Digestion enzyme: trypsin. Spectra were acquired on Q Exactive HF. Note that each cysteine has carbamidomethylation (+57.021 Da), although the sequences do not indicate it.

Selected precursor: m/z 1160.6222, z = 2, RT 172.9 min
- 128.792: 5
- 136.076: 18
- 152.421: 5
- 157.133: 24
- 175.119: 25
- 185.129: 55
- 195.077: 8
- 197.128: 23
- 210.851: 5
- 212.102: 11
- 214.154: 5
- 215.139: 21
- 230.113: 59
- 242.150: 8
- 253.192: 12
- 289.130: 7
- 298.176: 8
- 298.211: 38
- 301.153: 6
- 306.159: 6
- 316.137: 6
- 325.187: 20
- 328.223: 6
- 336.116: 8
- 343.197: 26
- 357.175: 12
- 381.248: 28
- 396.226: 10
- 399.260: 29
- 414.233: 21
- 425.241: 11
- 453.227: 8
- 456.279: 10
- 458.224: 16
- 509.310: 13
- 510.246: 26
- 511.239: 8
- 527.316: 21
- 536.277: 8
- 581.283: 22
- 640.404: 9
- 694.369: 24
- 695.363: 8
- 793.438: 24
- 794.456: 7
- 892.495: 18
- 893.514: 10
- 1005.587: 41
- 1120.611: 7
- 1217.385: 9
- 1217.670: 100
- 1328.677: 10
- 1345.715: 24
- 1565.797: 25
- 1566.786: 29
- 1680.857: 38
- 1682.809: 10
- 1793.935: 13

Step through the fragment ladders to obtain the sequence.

Neutral precursor mass: 2319.230 Da, from m/z 1160.6222 at charge 2+.

y ladder, read from the C-terminal end, beginning with water plus a proton (19.018):
y1 175.119: +156.101 = R
y2 306.159: +131.040 = M
y3 453.227: +147.068 = F
y4 510.246: +57.019 = G
y5 581.283: +71.037 = A
y6 694.369: +113.086 = L/I
y7 793.438: +99.069 = V
y8 892.495: +99.057 = V
y9 1005.587: +113.092 = L/I
y10 1120.611: +115.024 = D
y11 1217.670: +97.059 = P
y12 1345.715: +128.045 = Q
y14 1565.797: +220.082 = a gap that may be G + Y (this step gives no order)
MH+ minus the last y ion: 754.44 = a gap that this step does not resolve

b ladder as read from the N-terminus, with a proton (1.007) as the base:
b2 185.129: +184.122 = a gap that may be A + L/I (this step gives no order)
b3 298.211: +113.082 = L/I
b4 399.260: +101.049 = T
b5 527.316: +128.056 = Q
b6 640.404: +113.088 = L/I

Joining the ladders at b 640.404 and y 1565.797: 115.04 = D

Reading, N- to C-terminus: [gap 184.122]LTQLD[gap 220.082]QPDLVVLAGFMR (unresolved stretches are given as masses). Leu and Ile weigh the same, so both are written L.

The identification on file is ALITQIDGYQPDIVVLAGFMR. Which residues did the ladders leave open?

184.122 = AL (calculated 184.121)
220.082 = GY (calculated 220.085)
The peptide's calculated mass is 2319.230 Da.

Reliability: 99%
Peaks accounted for: imm(Y) 136.076 | a2 157.133 | y1 175.119 | b2 185.129 | internal IT-H2O 197.128 | internal TQ-H2O 212.102 | internal QI-CO 214.154 | internal IT 215.139 | internal TQ 230.113 | internal QI 242.150 | y2-NH3 289.130 | b3 298.211 | y2 306.159 | internal ITQ-H2O 325.187 | internal LIT 328.223 | internal DGY 336.116 | internal ITQ 343.197 | internal QID 357.175 | b4-H2O 381.248 | b4 399.260 | internal PDIV 425.241 | y3 453.227 | internal LITQ 456.279 | internal TQID 458.224 | b5-H2O 509.310 | y4 510.246 | b5 527.316 | y5 581.283 | b6 640.404 | y6 694.369 | y7 793.438 | b8-H2O 794.456 | y8 892.495 | y9 1005.587 | y10 1120.611 | y11 1217.670 | y12-NH3 1328.677 | y12 1345.715 | y14 1565.797 | y15 1680.857 | y16 1793.935